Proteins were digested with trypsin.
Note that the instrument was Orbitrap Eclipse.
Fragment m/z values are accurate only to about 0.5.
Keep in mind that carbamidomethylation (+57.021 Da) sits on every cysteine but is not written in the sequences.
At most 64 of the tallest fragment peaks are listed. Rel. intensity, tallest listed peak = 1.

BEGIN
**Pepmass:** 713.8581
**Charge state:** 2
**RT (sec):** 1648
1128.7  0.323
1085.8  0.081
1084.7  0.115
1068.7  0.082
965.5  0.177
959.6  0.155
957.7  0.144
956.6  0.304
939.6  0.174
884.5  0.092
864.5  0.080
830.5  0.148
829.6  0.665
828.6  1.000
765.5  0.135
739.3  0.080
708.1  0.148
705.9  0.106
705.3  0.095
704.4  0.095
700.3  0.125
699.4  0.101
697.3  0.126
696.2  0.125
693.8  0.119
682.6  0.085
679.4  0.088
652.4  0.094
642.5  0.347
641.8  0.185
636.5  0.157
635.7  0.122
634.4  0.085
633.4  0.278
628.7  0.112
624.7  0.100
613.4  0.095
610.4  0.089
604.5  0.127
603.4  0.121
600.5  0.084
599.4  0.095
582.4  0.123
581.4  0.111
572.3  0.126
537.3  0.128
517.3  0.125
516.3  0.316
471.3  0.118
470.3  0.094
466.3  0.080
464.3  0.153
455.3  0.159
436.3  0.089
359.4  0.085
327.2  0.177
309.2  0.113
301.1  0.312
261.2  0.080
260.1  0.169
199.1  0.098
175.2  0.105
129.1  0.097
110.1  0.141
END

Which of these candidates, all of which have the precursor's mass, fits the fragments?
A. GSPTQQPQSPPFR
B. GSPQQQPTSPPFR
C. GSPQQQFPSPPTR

A, GSPTQQPQSPPFR. Matched ions (b and y): 10 for A, 5 for B and 4 for C.

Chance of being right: 0.99
Matched peaks: 828.6 = y7 | 829.6 = y7 iso1 | 516.3 = y4 | 956.6 = y8 | 939.6 = y8-NH3 | 957.7 = y8 iso1 | 517.3 = y4 iso1 | 582.4 = b6-NH3 | 603.4 = y5 | 471.3 = b5 | 1084.7 = y9 | 581.4 = b6-H2O | 175.2 = y1 | 599.4 = b6 | 679.4 = b7-NH3 | 1085.8 = y9 iso1